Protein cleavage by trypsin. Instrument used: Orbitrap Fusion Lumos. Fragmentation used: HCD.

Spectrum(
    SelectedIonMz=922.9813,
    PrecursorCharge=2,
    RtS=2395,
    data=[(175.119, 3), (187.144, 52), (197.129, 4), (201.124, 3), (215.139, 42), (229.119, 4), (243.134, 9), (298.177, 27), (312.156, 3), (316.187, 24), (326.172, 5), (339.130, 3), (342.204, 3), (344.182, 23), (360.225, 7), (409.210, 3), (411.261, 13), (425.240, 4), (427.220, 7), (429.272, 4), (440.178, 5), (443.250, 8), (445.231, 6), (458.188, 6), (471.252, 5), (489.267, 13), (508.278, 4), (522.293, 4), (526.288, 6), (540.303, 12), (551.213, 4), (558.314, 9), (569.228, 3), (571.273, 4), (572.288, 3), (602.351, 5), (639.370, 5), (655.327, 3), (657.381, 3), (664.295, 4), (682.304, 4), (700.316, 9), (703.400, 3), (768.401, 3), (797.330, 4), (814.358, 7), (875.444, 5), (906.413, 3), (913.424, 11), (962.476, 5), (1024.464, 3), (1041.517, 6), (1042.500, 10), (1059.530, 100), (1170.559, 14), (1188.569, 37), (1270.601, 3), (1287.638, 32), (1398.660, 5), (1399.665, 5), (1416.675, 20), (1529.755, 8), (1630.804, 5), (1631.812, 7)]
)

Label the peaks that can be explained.
187.144 a(2), 197.129 b(2)-18, 201.124 int EV-28, 215.139 b(2), 229.119 int EV, 243.134 int LE, 298.177 b(3)-18, 316.187 b(3), 326.172 int VEP, 342.204 int LEV, 344.182 int TLE, 360.225 y(3), 411.261 b(4)-18, 429.272 b(4), 443.250 int TLEV, 458.188 int PSD[Carbamidomethyl]T, 471.252 y(4)-18, 489.267 y(4), 540.303 b(5)-18, 558.314 b(5), 571.273 int PSD[Carbamidomethyl]TI, 602.351 y(5), 639.370 b(6)-18, 657.381 b(6), 700.316 int PSD[Carbamidomethyl]TIE, 703.400 y(6), 768.401 b(7)-18, 875.444 y(7), 962.476 y(8), 1041.517 y(9)-18, 1042.500 y(9)-17, 1059.530 y(9), 1170.559 y(10)-18, 1188.569 y(10), 1270.601 y(11)-17, 1287.638 y(11), 1398.660 y(12)-18, 1399.665 y(12)-17, 1416.675 y(12), 1529.755 y(13), 1630.804 y(14), 1631.812 y(14) iso1

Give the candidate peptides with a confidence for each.
TITLEVEPSD[Carbamidomethyl]TIENVK (confidence 90%)

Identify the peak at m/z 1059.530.
mz=1059.530; ion=y(9); description=the last 9 residues (PSDTIENVK), charge 1+

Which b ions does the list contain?
b2, b3, b4, b5 and b6.